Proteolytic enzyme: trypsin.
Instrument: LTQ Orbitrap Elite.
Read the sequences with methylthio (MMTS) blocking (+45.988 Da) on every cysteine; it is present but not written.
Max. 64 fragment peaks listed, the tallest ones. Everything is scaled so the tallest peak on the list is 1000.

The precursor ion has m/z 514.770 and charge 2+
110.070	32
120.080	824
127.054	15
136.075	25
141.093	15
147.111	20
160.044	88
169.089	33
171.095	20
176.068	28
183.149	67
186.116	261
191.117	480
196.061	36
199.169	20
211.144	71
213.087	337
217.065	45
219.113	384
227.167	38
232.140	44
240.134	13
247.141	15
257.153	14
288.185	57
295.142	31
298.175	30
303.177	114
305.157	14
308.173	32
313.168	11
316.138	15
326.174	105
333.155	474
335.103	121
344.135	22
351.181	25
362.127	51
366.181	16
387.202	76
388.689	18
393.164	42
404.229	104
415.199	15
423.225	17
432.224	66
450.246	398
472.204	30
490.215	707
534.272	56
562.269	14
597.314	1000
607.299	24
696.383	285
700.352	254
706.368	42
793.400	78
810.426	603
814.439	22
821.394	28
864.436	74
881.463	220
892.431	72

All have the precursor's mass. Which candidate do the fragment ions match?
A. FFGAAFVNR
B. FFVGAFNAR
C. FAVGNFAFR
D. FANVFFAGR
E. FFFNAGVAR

Option: D; peptide: FANVFFAGR.

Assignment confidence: 0.99
Identified fragments: 232.14 -> y2, 303.18 -> y3, 450.25 -> y4, 597.31 -> y5, 696.38 -> y6, 810.43 -> y7, 881.46 -> y8, 219.11 -> b2, 333.16 -> b3, 432.22 -> b4, 793.40 -> y7-NH3, 864.44 -> y8-NH3, 415.20 -> b4-NH3, 562.27 -> b5-NH3, 191.12 -> a2, 404.23 -> a4, 295.14 -> internal FF, 366.18 -> internal FFA, 120.08 -> immonium F